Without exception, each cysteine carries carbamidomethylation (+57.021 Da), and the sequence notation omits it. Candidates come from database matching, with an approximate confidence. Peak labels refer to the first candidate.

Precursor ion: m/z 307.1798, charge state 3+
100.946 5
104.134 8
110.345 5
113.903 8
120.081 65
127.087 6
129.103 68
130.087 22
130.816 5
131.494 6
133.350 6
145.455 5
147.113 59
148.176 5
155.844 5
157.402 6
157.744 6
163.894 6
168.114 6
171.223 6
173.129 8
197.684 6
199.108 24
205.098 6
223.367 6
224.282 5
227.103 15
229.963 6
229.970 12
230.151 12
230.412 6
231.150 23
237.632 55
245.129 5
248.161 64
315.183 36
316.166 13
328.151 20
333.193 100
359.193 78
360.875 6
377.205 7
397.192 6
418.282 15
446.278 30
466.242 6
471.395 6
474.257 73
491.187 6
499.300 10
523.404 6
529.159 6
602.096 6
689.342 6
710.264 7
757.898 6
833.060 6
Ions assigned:
147.113: y1
248.161: y2
377.205: y3
474.257: y4
237.632: y4++
333.193: b3
446.278: b4
129.103: y1-H2O
130.087: y1-NH3
230.151: y2-H2O
359.193: y3-H2O
168.114: b2-H2O
315.183: b3-H2O
316.166: b3-NH3
418.282: a4
199.108: internal PE-CO
205.098: internal GF
227.103: internal PE
328.151: internal PET
120.081: immonium F
Shortlist:
1. KGFLPETK (confidence 0.99)
Modifications: none
Molecular formula: C43H70N10O12
Calculated monoisotopic mass: 918.5175 Da
Matched intensity: 76%
Backbone bonds with an ion: 5 of 7
From protein: Myb-binding protein 1A (Mybbp1a, Q7TPV4)
Position in protein: 1173-1180
Taxon: Mus musculus
Precursor neutral mass: 918.518 Da
Order taken from the database: K1-F3

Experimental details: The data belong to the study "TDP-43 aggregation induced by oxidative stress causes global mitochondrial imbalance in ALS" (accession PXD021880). The sample was obtained from Mus musculus. Enzymatic digestion was performed using trypsin. Instrument = Q Exactive HF. Fragment m/z values are singly charged equivalents where a charge could be assigned, and as recorded otherwise.